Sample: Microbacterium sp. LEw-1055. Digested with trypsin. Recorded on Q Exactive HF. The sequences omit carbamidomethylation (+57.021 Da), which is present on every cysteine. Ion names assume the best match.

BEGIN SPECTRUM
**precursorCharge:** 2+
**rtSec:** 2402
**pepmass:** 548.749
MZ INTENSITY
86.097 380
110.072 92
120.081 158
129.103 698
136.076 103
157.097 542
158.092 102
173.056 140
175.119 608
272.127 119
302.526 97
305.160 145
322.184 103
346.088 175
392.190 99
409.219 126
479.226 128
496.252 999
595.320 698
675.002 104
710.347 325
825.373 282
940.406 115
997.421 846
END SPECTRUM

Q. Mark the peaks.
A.
175.119 y1+
322.184 y2+
409.219 y3+
496.252 y4+
595.320 y5+
710.347 y6+
825.373 y7+
940.406 y8+
997.421 y9+
157.097 b2+
272.127 b3+
158.092 y1-NH3+
305.160 y2-NH3+
392.190 y3-NH3+
479.226 y4-NH3+
129.103 a2+
173.056 GD internal
346.088 DDD internal
120.081 imm. F

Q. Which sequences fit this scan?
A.
- VGDDDVSSFR 0.99